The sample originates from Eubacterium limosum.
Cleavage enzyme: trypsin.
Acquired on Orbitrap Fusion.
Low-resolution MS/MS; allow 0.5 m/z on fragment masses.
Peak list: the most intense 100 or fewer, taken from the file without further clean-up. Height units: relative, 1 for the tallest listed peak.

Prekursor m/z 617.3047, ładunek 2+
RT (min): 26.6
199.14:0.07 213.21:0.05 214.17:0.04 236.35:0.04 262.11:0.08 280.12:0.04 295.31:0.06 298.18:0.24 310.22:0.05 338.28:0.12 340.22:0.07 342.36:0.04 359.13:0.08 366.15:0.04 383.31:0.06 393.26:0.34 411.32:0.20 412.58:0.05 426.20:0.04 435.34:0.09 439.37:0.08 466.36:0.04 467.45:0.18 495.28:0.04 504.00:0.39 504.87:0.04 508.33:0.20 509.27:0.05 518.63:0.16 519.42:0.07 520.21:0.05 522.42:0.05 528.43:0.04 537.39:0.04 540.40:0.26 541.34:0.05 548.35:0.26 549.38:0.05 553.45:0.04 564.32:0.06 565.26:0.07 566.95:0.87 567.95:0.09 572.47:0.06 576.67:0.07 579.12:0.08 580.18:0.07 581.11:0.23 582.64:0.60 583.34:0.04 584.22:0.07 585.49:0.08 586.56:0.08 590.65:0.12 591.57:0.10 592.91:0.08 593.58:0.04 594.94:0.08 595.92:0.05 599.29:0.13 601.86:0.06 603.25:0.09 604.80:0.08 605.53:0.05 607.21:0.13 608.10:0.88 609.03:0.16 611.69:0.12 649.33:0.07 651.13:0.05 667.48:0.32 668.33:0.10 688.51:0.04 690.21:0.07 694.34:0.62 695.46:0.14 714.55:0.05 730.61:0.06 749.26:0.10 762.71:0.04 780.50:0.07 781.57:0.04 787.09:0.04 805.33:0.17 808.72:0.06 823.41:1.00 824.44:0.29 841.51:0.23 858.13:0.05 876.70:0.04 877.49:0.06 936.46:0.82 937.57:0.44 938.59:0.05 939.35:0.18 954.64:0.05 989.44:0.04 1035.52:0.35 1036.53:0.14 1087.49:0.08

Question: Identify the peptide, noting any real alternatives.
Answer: TPVLESVDMDK - 0.99

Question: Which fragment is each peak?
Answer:
| m/z | ion |
|---|---|
| 262.11 | y2 |
| 393.26 | y3 |
| 508.33 | y4 |
| 607.21 | y5 |
| 694.34 | y6 |
| 823.41 | y7 |
| 936.46 | y8 |
| 1035.52 | y9 |
| 566.95 | y10^2 |
| 199.14 | b2 |
| 298.18 | b3 |
| 411.32 | b4 |
| 540.40 | b5 |
| 841.51 | b8 |
| 1087.49 | b10 |
| 280.12 | b3-H2O |
| 522.42 | b5-H2O |
| 383.31 | a4 |
| 608.10 | precursor-H2O^2 |
| 509.27 | y4 13C |
| 541.34 | b5 13C |
| 695.46 | y6 13C |
| 824.44 | y7 13C |
| 937.57 | y8 13C |
| 1036.53 | y9 13C |

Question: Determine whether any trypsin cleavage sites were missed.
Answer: Zero.

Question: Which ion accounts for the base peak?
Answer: The peak at m/z 823.41 belongs to y7, i.e. the last 7 residues (ESVDMDK), charge 1+.

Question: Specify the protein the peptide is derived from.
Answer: Polyphosphate:AMP phosphotransferase (pap, A0ABT5ULC2), residues 255 to 265 (shared; other genes: 2).